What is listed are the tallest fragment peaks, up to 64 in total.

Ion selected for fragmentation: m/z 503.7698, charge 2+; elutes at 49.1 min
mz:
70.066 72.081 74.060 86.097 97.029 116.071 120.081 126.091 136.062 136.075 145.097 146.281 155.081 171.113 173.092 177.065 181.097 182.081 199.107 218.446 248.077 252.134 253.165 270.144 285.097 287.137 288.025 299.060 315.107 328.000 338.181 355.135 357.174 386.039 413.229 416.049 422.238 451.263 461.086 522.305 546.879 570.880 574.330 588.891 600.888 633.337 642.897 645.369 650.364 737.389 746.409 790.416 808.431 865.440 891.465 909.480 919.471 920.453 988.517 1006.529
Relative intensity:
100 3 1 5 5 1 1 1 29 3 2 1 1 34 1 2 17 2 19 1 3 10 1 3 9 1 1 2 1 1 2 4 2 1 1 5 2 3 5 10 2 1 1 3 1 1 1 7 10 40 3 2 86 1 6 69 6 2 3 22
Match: PTASQALRY
Estimated confidence: 0.99
Could also be: none found
PTMs: none | Formula: C44H71N13O14 | Precursor mass error: +0.7 ppm | Explained intensity: 80% | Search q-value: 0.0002 | From protein: Serine/threonine-protein kinase ICK (CILK1, Q9UPZ9) | Protein's organism: Homo sapiens | Residues the ladder does not order: none
Assignments:
70.066  imm P
74.060  imm T
86.097  imm L/I
136.075  imm Y
145.097  int TA-CO
155.081  int TA-H2O
171.113  a2
173.092  int TA
181.097  b2-H2O
182.081  y1
199.107  b2
252.134  b3-H2O
270.144  b3
287.137  int ASQ
338.181  y2
357.174  b4
413.229  b8++
451.263  y3
522.305  y4
633.337  y5-NH3
650.364  y5
737.389  y6
790.416  y7-H2O
808.431  y7
891.465  y8-H2O
909.480  y8
1006.529  parent

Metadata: Organism(s): Homo sapiens. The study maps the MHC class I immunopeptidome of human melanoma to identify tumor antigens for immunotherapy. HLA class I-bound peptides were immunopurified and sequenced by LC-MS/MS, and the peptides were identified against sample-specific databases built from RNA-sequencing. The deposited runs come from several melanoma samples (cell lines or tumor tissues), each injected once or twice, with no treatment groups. Recorded for this sample: extract: MHC class I immunoprecipitated peptides. Digestion: none; peptides measured without protease treatment. Instrument | orbitrap.